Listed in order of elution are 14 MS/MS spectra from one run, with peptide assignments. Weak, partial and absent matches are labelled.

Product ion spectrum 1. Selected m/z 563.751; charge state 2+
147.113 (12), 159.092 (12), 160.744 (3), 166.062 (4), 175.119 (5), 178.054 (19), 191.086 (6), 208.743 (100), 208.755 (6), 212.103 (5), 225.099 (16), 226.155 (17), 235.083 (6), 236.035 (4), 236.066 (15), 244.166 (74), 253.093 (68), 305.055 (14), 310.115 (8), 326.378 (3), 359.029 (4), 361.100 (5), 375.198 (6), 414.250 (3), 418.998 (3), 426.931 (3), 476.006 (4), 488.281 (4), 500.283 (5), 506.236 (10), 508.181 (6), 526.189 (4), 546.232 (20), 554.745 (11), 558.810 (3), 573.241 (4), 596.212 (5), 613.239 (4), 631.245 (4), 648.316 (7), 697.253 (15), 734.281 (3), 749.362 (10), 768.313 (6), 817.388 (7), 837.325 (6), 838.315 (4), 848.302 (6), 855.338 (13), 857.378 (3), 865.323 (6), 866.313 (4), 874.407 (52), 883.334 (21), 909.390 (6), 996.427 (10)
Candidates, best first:
* DHGSENGWPK - 99%
From protein: Lymphocyte antigen 86 (Ly86, O88188) | Residues: 20-29 | Organism: Mus musculus | Measured neutral mass: 1125.487 Da | Order not fixed by the main ion series: S4-E5, N6-G7
Fragment annotation: 147.113 y1, 159.092 immonium W, 225.099 a2, 226.155 y2-H2O, 235.083 b2-H2O, 244.166 y2, 253.093 b2, 310.115 b3, 506.236 y9 2+, 508.181 b5-H2O, 526.189 b5, 554.745 prec-H2O 2+, 697.253 b7, 817.388 y7, 855.338 a8, 857.378 y8-NH3, 865.323 b8-H2O, 866.313 b8-NH3, 874.407 y8, 883.334 b8

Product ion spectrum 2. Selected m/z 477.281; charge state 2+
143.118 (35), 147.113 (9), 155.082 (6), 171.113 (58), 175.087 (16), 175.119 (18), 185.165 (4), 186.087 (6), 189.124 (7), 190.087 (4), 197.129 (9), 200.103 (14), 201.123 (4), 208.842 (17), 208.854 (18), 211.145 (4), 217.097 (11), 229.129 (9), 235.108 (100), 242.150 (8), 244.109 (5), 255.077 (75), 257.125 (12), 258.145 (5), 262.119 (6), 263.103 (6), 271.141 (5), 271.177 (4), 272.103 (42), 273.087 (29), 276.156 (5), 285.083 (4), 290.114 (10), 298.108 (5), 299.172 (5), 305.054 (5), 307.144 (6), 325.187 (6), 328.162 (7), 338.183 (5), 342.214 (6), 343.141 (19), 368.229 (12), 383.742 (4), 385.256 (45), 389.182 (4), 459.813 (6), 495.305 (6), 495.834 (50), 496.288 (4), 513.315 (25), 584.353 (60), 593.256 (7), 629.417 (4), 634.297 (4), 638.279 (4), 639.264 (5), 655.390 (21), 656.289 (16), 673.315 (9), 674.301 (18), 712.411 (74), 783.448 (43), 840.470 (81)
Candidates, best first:
* LGAGAAQPLR - 99%
From protein: Apolipoprotein E (Apoe, P08226) | Residues: 205-214 | Organism: Mus musculus | Measured neutral mass: 952.547 Da | Order not fixed by the main ion series: P8-L9
Fragment annotation: 143.118 a2, 171.113 b2, 175.119 y1, 186.087 int GAG, 200.103 int AQ, 211.145 int PL, 242.150 b3, 257.125 int GAGA, 271.141 int AAQ, 271.177 y2-NH3, 299.172 b4, 328.162 int GAAQ, 368.229 y3-NH3, 385.256 y3, 495.305 y4-H2O, 496.288 y4-NH3, 513.315 y4, 584.353 y5, 655.390 y6, 712.411 y7, 783.448 y8, 840.470 y9

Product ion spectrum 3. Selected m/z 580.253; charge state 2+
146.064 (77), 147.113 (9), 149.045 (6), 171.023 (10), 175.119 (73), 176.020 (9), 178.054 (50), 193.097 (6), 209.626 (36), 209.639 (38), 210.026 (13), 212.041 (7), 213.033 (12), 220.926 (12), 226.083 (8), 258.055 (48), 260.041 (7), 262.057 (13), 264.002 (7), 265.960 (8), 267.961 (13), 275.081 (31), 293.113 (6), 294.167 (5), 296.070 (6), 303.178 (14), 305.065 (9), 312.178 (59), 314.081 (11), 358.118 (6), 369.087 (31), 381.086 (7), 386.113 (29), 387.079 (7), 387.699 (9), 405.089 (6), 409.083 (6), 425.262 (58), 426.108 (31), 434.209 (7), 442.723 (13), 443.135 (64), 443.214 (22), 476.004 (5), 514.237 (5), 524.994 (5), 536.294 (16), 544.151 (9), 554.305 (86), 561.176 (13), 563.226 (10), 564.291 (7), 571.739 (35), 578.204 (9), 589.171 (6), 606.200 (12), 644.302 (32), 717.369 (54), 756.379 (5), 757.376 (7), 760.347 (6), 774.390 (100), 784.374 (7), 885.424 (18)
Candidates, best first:
* C(cam)NQ(-nh3)GYELHR - 75%
* none of these - 25%
Measured neutral mass: 1158.491 Da
Fragment annotation: 175.119 y1, 226.083 int NQ(-nh3), 258.055 b2-NH3, 275.081 b2, 293.113 int YE, 294.167 y2-H2O, 312.178 y2, 358.118 a3, 369.087 b3-NH3, 386.113 b3, 387.699 y6 2+, 425.262 y3, 426.108 b4-NH3, 434.209 y7-H2O 2+, 443.135 b4, 443.214 y7 2+, 536.294 y4-H2O, 554.305 y4, 571.739 prec-NH3 2+, 578.204 a5, 589.171 b5-NH3, 606.200 b5, 717.369 y5, 756.379 y6-H2O, 774.390 y6, 885.424 y7

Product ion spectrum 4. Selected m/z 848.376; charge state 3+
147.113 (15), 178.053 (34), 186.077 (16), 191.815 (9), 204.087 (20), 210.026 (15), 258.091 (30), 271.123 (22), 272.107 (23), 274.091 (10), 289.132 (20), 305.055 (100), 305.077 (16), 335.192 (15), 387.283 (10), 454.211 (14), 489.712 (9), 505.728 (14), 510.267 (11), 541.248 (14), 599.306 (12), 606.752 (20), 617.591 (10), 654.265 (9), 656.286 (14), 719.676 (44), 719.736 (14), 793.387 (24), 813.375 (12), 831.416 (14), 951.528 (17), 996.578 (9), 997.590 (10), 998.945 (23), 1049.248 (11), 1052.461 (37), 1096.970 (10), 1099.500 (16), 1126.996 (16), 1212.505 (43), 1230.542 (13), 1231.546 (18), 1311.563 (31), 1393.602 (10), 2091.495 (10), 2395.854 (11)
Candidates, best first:
* C(cam)KPC(cam)PVAQSAMVC(cam)GSDGHTYTSK selected as M+2 - 90%
From protein: Testican-1 (Spock1, Q62288) | Residues: 139-161 | Organism: Mus musculus | Measured neutral mass: 2542.106 Da (M+2 peak) | Order not fixed by the main ion series: C1-K2, P3-A7, Q8-A10, G14-D16, G17-H18, T19-Y20, T21-S22
Fragment annotation: 147.113 y1, 258.091 int PC(cam), 271.123 b2-H2O, 272.107 b2-NH3, 289.132 b2, 335.192 y3, 454.211 int PC(cam)PV, 489.712 y9-NH3 2+, 505.728 b9-H2O 2+, 541.248 b10-H2O 2+, 599.306 y5, 606.752 y11 2+, 656.286 y12 2+, 793.387 y7, 813.375 b7, 1052.461 y10, 1099.500 b10, 1126.996 y21 2+, 1212.505 y11, 1230.542 b11, 1231.546 b11 iso1, 1311.563 y12

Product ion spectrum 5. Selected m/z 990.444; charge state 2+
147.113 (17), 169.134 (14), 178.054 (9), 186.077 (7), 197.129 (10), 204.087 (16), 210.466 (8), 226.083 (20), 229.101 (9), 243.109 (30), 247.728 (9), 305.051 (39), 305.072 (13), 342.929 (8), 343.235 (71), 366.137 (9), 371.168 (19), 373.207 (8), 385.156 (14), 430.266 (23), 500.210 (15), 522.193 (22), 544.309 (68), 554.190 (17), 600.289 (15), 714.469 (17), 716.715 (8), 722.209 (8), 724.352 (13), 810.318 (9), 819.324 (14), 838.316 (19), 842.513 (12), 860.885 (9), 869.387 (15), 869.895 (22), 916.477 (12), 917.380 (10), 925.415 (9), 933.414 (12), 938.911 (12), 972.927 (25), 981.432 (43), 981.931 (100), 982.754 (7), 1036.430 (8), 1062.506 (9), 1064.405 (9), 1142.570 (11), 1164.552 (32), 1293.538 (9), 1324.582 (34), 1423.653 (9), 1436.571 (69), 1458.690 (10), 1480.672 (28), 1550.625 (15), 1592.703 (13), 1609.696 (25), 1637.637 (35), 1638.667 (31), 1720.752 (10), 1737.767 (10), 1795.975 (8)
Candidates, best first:
* NQQEGVC(cam)PEGSIDNSPVK with a sodium ion in place of a proton (+21.982 Da) (unlocalised) - 90%
From protein: Serotransferrin (Tf, Q921I1) | Residues: 344-361 | Organism: Mus musculus | Measured neutral mass: 1978.873 Da
Fragment annotation: 147.113 y1, 169.134 int PV-CO, 197.129 int PV, 226.083 b2-NH3, 243.109 b2, 343.235 y3, 371.168 b3, 430.266 y4, 500.210 b4, 544.309 y5, 860.885 y16-NH3 2+, 869.387 y16 2+, 869.895 y16 2+ iso1, 916.477 y9, 933.414 y17 2+, 981.432 prec-H2O 2+, 981.931 prec-NH3 2+, 1064.405 b9, 1164.552 y11, 1324.582 y12, 1423.653 y13, 1436.571 b13, 1480.672 y14, 1550.625 b14, 1592.703 y15-NH3, 1609.696 y15, 1637.637 b15, 1720.752 y16-NH3, 1737.767 y16

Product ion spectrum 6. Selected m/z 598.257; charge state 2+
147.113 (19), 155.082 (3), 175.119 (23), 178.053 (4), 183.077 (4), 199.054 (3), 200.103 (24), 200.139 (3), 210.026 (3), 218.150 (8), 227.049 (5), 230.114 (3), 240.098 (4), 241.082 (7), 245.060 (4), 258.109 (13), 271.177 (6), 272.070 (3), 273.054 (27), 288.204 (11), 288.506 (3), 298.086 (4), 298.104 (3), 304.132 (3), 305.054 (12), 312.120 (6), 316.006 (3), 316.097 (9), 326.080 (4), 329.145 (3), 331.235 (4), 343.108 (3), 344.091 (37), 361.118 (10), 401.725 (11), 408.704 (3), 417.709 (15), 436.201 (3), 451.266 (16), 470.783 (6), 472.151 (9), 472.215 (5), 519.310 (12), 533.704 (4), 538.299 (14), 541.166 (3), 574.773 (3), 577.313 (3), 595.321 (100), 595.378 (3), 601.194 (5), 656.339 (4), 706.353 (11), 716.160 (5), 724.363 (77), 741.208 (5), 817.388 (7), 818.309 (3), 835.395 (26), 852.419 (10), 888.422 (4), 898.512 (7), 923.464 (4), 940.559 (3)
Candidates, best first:
* C(pyrocam)EAQEGSYLR - 75%
* none of these - 25%
Measured neutral mass: 1194.499 Da
Fragment annotation: 175.119 y1, 200.103 int AQ, 230.114 int QE-CO, 240.098 int QE-H2O, 245.060 a2, 258.109 int QE, 271.177 y2-NH3, 273.054 b2, 288.204 y2, 316.097 a3, 326.080 b3-H2O, 329.145 int EAQ, 344.091 b3, 417.709 y7-H2O 2+, 451.266 y3, 472.151 b4, 538.299 y4, 577.313 y5-H2O, 595.321 y5, 601.194 b5, 706.353 y6-H2O, 724.363 y6, 835.395 y7-NH3, 852.419 y7, 923.464 y8

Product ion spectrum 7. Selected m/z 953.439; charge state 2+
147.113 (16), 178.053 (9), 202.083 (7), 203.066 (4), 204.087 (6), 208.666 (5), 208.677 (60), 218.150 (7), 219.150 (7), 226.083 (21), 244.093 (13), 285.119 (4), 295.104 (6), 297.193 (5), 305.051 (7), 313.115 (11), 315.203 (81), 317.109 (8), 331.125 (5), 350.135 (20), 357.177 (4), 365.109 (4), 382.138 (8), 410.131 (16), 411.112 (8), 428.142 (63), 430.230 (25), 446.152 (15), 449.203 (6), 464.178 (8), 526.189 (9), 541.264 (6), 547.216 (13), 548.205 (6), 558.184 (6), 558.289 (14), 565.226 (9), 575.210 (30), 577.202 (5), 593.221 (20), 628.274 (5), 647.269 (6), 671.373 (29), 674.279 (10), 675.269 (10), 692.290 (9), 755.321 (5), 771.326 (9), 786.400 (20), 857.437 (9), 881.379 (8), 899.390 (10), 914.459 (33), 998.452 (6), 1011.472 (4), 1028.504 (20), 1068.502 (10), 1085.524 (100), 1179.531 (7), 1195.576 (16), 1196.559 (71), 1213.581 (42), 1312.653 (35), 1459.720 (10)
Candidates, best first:
* ENSDFVQGNGADLQDPAK selected as M+1 - 99%
From protein: Fibulin-1 (Fbln1, Q08879) | Residues: 149-166 | Organism: Mus musculus | Measured neutral mass: 1904.863 Da (M+1 peak) | Order not fixed by the main ion series: E1-N2
Fragment annotation: 147.113 y1, 202.083 int NS, 203.066 int SD, 218.150 y2, 226.083 b2-H2O, 244.093 b2, 297.193 y3-H2O, 313.115 b3-H2O, 315.203 y3, 317.109 int NSD, 331.125 b3, 350.135 int SDF, 357.177 int DLQ, 428.142 b4-H2O, 430.230 y4, 446.152 b4, 449.203 int SDFV, 464.178 int NSDF, 541.264 y5-NH3, 558.289 y5, 565.226 a5, 575.210 b5-H2O, 593.221 b5, 671.373 y6, 674.279 b6-H2O, 675.269 b6-NH3, 692.290 b6, 786.400 y7, 857.437 y8, 914.459 y9, 1011.472 y10-NH3, 1028.504 y10, 1068.502 y11-NH3, 1085.524 y11, 1195.576 y12-H2O, 1196.559 y12-NH3, 1213.581 y12, 1312.653 y13, 1459.720 y14

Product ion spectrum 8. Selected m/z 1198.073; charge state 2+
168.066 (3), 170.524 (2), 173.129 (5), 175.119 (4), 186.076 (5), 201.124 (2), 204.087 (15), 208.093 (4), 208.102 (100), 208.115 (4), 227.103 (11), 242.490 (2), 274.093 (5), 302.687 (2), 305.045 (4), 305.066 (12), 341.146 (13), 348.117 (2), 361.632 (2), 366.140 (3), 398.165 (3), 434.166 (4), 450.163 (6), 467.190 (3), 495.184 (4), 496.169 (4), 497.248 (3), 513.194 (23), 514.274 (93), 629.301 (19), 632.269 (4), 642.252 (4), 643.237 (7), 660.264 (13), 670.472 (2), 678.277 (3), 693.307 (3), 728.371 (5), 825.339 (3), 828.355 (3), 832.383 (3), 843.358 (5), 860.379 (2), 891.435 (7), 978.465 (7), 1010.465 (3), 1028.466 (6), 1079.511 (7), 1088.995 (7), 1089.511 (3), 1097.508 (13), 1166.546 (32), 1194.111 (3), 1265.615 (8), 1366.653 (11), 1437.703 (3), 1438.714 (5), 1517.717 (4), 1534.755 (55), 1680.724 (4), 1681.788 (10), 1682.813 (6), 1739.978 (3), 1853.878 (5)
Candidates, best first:
* SLPENGDFPATVSTSYVDPNQR selected as M+1 - 99%
From protein: SPARC-like protein 1 (Sparcl1, P70663) | Residues: 125-146 | Organism: Mus musculus | Measured neutral mass: 2394.131 Da (M+1 peak) | Order not fixed by the main ion series: S1-L2, P3-N5, G6-F8, P19-Q21
Fragment annotation: 173.129 a2, 175.119 y1, 201.124 b2, 227.103 int PE, 341.146 int PEN, 398.165 int PENG, 434.166 int NGDF, 497.248 y4-NH3, 513.194 int PENGD, 514.274 y4, 629.301 y5, 660.264 int PENGDF, 728.371 y6, 832.383 a8, 843.358 b8-NH3, 860.379 b8, 891.435 y7, 978.465 y8, 1010.465 b10-H2O, 1028.466 b10, 1079.511 y9, 1088.995 y20-NH3 2+, 1097.508 y20 2+, 1166.546 y10, 1265.615 y11, 1366.653 y12, 1437.703 y13, 1438.714 y13 iso1, 1517.717 y14-NH3, 1534.755 y14, 1853.878 y17

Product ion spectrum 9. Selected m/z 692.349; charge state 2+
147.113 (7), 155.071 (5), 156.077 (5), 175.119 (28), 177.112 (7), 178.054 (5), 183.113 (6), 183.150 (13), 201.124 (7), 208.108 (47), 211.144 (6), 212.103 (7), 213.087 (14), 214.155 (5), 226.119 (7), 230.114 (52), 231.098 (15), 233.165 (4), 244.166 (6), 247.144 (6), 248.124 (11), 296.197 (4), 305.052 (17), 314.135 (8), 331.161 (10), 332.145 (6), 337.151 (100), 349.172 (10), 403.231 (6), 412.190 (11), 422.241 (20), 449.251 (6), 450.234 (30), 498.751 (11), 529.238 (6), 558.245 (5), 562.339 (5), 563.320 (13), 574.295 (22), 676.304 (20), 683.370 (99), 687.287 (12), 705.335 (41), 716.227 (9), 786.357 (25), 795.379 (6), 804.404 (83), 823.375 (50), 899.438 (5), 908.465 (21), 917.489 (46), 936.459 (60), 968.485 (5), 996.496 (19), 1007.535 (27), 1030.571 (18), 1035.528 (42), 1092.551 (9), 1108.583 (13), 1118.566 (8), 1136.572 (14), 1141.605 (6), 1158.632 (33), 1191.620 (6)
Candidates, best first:
* RENEFFIVTQT - 99%
From protein: Kininogen-1 (Kng1, O08677) | Residues: 114-124 | Organism: Mus musculus | Measured neutral mass: 1382.683 Da | Order not fixed by the main ion series: R1-E4, Q10-T11
Fragment annotation: 230.114 y2-H2O, 231.098 y2-NH3, 248.124 y2, 331.161 y3-H2O, 332.145 y3-NH3, 349.172 y3, 412.190 b6 2+, 529.238 b4, 676.304 b5, 795.379 a6, 823.375 b6, 908.465 a7, 936.459 b7, 1007.535 a8, 1035.528 b8, 1108.583 a9, 1118.566 b9-H2O, 1136.572 b9

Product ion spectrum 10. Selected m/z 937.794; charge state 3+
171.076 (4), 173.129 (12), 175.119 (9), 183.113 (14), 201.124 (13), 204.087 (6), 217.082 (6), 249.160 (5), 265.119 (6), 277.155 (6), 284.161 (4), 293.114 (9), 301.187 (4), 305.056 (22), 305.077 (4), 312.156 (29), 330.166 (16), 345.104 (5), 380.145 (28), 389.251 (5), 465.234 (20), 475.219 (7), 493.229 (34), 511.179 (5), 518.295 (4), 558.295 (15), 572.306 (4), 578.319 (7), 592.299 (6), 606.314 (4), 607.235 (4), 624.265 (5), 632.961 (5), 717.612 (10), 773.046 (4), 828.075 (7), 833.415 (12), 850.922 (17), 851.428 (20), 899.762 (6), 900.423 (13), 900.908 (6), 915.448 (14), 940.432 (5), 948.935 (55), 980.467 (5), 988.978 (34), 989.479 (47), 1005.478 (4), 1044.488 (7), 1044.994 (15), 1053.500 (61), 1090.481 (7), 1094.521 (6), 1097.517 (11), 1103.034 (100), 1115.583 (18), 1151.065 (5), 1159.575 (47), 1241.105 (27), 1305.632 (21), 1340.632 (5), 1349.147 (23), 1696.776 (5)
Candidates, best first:
* ISEYIVEFEGNREEPGKWEELTR selected as M+1 - 99%
From protein: Neural cell adhesion molecule L1-like protein (Chl1, P70232) | Residues: 642-664 | Organism: Mus musculus | Measured neutral mass: 2810.360 Da (M+1 peak) | Order not fixed by the main ion series: G10-E14, P15-K17, W18-E19, L21-T22
Fragment annotation: 173.129 a2, 175.119 y1, 183.113 b2-H2O, 201.124 b2, 217.082 int SE, 249.160 int YI-CO, 265.119 int EY-CO, 277.155 int YI, 293.114 int EY, 312.156 b3-H2O, 330.166 b3, 380.145 int SEY, 389.251 y3, 465.234 a4, 475.219 b4-H2O, 493.229 b4, 518.295 y4, 558.295 y9 2+, 578.319 a5, 606.314 b5, 833.415 y6, 850.922 y14 2+, 851.428 y14 2+ iso1, 899.762 y22 3+, 915.448 y15 2+, 988.978 y16 2+, 989.479 b17 2+, 1044.488 y17-H2O 2+, 1044.994 y17-NH3 2+, 1053.500 y17 2+, 1094.521 y18-NH3 2+, 1103.034 y18 2+, 1115.583 y9, 1151.065 y19-NH3 2+, 1159.575 y19 2+, 1241.105 y20 2+, 1305.632 y21 2+, 1340.632 y22-NH3 2+, 1349.147 y22 2+

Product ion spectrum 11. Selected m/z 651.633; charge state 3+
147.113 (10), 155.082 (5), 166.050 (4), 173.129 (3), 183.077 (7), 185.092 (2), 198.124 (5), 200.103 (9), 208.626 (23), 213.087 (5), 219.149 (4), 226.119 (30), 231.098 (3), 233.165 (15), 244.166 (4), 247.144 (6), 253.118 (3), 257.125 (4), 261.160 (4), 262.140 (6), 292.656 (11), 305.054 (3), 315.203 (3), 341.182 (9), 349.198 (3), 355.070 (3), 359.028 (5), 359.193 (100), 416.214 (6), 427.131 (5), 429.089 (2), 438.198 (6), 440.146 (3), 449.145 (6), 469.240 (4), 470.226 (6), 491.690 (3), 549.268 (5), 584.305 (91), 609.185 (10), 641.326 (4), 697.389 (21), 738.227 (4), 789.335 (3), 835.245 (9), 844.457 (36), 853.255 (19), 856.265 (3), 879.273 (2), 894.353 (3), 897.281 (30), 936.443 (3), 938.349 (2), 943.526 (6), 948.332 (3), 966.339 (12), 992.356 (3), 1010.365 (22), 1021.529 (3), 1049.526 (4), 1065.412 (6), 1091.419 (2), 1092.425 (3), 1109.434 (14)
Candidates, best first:
* AQGLTEEDIVFLPQPDK with an iron(III) ion in place of three protons (+52.911 Da); the site is not settled - 90%
From protein: Prostaglandin-H2 D-isomerase (Ptgds, O09114) | Residues: 169-185 | Organism: Mus musculus | Measured neutral mass: 1951.877 Da
Fragment annotation: 147.113 y1, 183.077 b2-NH3, 185.092 int PD-CO, 198.124 int PQ-CO, 200.103 b2, 213.087 int PD, 219.149 int VF-CO, 226.119 int PQ, 233.165 int FL-CO, 247.144 int VF, 257.125 b3, 261.160 int FL, 262.140 y2, 292.656 y5 2+, 341.182 y3-H2O, 349.198 y6 2+, 359.193 y3, 438.198 int PQPD, 469.240 y4-H2O, 470.226 y4-NH3, 584.305 y5, 697.389 y6, 844.457 y7, 879.273 b8-H2O, 897.281 b8, 943.526 y8, 992.356 b9-H2O, 1010.365 b9, 1091.419 b10-H2O, 1092.425 b10-H2O iso1, 1109.434 b10

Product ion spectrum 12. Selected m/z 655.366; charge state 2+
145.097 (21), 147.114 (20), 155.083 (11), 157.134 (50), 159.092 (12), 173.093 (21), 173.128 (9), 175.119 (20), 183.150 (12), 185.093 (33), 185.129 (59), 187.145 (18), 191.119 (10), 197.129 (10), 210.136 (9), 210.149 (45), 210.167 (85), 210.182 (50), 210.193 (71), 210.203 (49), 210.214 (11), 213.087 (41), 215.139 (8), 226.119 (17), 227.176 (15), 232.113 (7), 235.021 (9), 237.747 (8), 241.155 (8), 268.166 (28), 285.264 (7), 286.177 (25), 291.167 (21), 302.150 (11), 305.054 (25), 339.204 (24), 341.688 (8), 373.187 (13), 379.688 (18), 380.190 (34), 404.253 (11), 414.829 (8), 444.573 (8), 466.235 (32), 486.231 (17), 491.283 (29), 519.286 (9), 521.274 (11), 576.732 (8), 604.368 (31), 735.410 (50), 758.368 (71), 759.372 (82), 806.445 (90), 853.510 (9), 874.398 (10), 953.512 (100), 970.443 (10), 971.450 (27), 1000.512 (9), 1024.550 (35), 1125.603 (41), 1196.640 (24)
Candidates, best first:
* IATAFAMLSLGSK - 99%
Measured neutral mass: 1308.717 Da | Order not fixed by the main ion series: G11-S12
Fragment annotation: 147.114 y1, 157.134 a2, 185.129 b2, 268.166 b3-H2O, 286.177 b3, 291.167 y3, 339.204 b4-H2O, 404.253 y4, 491.283 y5, 604.368 y6, 735.410 y7, 806.445 y8, 953.512 y9, 1024.550 y10, 1125.603 y11, 1196.640 y12

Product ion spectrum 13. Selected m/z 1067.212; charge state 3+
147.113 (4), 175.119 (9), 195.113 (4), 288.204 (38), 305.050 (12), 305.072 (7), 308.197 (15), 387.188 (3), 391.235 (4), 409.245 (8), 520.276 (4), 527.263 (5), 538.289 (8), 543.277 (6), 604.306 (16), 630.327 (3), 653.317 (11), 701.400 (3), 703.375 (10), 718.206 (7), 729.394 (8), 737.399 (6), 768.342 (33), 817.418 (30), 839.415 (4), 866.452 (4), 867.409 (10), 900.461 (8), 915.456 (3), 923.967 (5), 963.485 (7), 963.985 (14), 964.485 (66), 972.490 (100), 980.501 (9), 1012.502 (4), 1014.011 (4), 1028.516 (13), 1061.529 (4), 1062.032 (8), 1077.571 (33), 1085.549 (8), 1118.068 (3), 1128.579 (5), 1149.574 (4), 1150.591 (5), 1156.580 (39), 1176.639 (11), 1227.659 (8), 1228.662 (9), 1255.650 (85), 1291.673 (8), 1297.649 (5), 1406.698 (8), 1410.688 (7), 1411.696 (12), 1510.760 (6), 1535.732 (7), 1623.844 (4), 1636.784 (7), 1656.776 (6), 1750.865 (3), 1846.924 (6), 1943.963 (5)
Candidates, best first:
* LFEHPLYQGAVPPLTEDDVLFNVNSDIR selected as M+1 - 99%
From protein: Extracellular serine/threonine protein kinase FAM20C (Fam20c, Q5MJS3) | Residues: 159-186 | Organism: Mus musculus | Measured neutral mass: 3198.614 Da (M+1 peak) | Order not fixed by the main ion series: L1-H4, P5-L6, P13-L14, N24-D26
Fragment annotation: 175.119 y1, 195.113 int PP, 288.204 y2, 308.197 int PPL, 409.245 int PPLT, 527.263 b4, 538.289 int PPLTE, 543.277 b9 2+, 604.306 y5, 630.327 int PLYQGA, 653.317 int PPLTED, 703.375 y6, 737.399 b6, 817.418 y7, 900.461 b7, 915.456 y16-NH3 2+, 923.967 y16 2+, 963.485 y17-H2O 2+, 963.985 y17-NH3 2+, 964.485 y8, 972.490 y17 2+, 1028.516 b8, 1061.529 b19 2+, 1062.032 b19 2+ iso1, 1077.571 y9, 1085.549 b9, 1118.068 b20 2+, 1128.579 a10, 1156.580 b10, 1176.639 y10, 1227.659 a11, 1228.662 a11 iso1, 1255.650 b11, 1291.673 y11, 1406.698 y12, 1535.732 y13, 1636.784 y14, 1846.924 y16, 1943.963 y17

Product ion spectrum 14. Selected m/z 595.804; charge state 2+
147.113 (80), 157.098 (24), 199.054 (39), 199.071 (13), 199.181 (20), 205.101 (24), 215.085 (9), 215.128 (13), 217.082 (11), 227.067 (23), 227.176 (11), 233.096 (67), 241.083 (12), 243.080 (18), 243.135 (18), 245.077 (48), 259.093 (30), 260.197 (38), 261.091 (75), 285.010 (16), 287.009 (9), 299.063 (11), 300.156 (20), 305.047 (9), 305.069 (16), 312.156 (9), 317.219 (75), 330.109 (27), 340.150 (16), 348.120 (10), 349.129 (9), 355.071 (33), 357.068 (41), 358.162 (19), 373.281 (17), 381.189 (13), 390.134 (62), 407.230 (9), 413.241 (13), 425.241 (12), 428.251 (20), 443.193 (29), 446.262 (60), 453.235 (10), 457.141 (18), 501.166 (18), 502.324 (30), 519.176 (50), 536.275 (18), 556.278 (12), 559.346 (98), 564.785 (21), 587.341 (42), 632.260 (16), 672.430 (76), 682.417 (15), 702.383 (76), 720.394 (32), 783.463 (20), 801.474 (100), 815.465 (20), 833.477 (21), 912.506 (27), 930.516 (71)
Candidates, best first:
* (fo)-TMEEILEGLK - 90%
From protein: Serine protease inhibitor A3K (Serpina3k, P07759) | Residues: 94-103 | Organism: Mus musculus | Measured neutral mass: 1189.593 Da | Order not fixed by the main ion series: T1-M2
Fragment annotation: 147.113 y1, 199.181 int IL-CO, 227.176 int IL, 233.096 a2, 241.083 int EE-H2O, 243.080 b2-H2O, 243.135 int EI, 259.093 int EE, 260.197 y2, 261.091 b2, 300.156 int LEG, 317.219 y3, 390.134 b3, 413.241 int ILEG, 428.251 y4-H2O, 446.262 y4, 501.166 b4-H2O, 519.176 b4, 559.346 y5, 632.260 b5, 672.430 y6, 783.463 y7-H2O, 801.474 y7, 912.506 y8-H2O, 930.516 y8

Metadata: The sample was obtained from Mus musculus. The study tests how amyloid pathology in the 5xFAD Alzheimer's disease mouse model changes the cerebrospinal fluid proteome, using an improved CSF collection method. CSF from 7-month-old 5xFAD mice and wild-type littermates (n = 5 each) was analysed by label-free LC-MS/MS with both data-dependent and data-independent acquisition. Sample conditions: material: cerebrospinal fluid. enzyme=trypsin. Acquired on Q Exactive HF with HCD.